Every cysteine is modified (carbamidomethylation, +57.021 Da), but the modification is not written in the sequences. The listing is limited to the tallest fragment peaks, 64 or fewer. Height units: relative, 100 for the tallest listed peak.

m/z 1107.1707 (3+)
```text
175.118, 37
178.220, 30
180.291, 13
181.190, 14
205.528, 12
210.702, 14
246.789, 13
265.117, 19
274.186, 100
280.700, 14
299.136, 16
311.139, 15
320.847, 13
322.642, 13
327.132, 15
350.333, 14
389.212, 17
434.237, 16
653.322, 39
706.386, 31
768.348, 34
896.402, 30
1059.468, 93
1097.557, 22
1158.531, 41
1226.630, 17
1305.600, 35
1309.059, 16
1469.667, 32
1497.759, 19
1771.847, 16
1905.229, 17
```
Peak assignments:
175.118,y1
274.186,y2
389.212,y3
653.322,y5
768.348,y6
896.402,y7
1059.468,y8
1158.531,y9
1305.600,y10
265.117,b2
706.386,b6
1469.667,y23-H2O^2+
299.136,int YY-CO
311.139,int YF
327.132,int YY
Proposed sequence: YTVSVRPFFQGNEYYYFVYQDYTDVR (confidence 90%)
Modified residues: none | Error: -11.9 ppm | Explained intensity: 67% | Backbone bonds with an ion: 11 of 25 | Protein: Dipeptidyl-peptidase (Fjoh_0416, A5FMW8) | Taxon: Flavobacterium johnsoniae

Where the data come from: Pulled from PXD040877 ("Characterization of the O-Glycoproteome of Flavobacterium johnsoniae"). Sampled organism(s): Flavobacterium johnsoniae UW101. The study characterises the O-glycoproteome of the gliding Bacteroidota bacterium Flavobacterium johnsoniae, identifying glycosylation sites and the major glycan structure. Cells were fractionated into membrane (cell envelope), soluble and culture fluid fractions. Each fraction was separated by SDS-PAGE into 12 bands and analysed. Conditions of this sample: strain: UW101; material: soluble fraction; extract: SDS-PAGE gel bands, trypsin digest. Cleaved with trypsin. The peptides were measured on Orbitrap Fusion Lumos.